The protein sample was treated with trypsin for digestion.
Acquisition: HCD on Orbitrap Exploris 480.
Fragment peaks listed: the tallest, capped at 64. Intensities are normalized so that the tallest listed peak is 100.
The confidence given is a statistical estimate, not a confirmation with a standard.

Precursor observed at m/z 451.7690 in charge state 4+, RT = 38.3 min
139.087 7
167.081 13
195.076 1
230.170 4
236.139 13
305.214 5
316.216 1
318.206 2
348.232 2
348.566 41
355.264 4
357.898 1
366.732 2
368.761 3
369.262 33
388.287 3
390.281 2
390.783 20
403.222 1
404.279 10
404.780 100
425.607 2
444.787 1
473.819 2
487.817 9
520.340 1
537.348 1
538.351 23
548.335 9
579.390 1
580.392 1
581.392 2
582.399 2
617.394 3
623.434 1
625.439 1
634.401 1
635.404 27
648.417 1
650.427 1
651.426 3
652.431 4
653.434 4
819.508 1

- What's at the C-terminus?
  It is lysine (K).

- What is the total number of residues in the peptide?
  Peptide length = 8 residues.

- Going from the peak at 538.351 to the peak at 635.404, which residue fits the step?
  A residue mass of 97.053, that of proline (P), matches the observed gap of 97.053.

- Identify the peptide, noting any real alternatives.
  [TMTpro]-K[TMTpro]APS[Phospho]PPSK[TMTpro] [99%]

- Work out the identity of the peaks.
  305.214 cleaved tag | 318.206 y3(2+) | 366.732 y4(2+) | 369.262 b1(2+) | 404.780 b2(2+) | 487.817 b4-H3PO4(2+) | 520.340 y2-H2O | 538.351 y2 | 617.394 y3-H2O | 635.404 y3